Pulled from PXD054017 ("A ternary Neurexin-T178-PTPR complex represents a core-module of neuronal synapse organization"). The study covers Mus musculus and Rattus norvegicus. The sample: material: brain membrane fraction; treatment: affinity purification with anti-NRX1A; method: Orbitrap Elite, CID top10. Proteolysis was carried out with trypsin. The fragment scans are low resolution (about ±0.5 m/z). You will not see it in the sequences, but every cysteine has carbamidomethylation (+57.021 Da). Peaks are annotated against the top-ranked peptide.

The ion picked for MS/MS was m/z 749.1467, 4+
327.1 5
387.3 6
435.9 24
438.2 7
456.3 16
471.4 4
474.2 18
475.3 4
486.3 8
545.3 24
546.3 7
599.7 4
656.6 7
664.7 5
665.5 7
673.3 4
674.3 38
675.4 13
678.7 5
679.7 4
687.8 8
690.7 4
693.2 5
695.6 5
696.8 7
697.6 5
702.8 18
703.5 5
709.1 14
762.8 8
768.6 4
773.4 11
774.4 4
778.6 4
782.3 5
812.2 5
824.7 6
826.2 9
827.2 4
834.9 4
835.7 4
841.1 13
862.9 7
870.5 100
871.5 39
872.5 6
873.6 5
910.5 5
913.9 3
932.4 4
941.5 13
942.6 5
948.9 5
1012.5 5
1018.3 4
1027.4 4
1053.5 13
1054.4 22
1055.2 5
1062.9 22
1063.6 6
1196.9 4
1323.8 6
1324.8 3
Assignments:
327.1: b3-H2O
435.9: y8²⁺
456.3: y4-H2O or b4-H2O
474.2: y4 or b4
545.3: y5
546.3: y5 isotope
674.3: y6
675.4: y6 isotope
709.1: b20³⁺
773.4: y7
774.4: y7 isotope
824.7: y16²⁺
841.1: y24³⁺ or b24³⁺
870.5: y8
871.5: y8 isotope
910.5: b8-H2O
941.5: y9
942.6: y9 isotope
1012.5: y10
1053.5: b20-H2O²⁺
1062.9: b20²⁺
1323.8: y13
1324.8: y13 isotope
Interpretation: ESKEPTQKPSPHPVKPLTAAPVEASPDR (confidence 90%)
Mods: none
Molecular formula: C131H213N37O43
Share of listed intensity explained: 62%
Bond coverage: 8 of 27
Precursor neutral mass: 2992.558 Da
Stretches of unproven order: E1-H12, P13-K15, P16-T18, A24-R28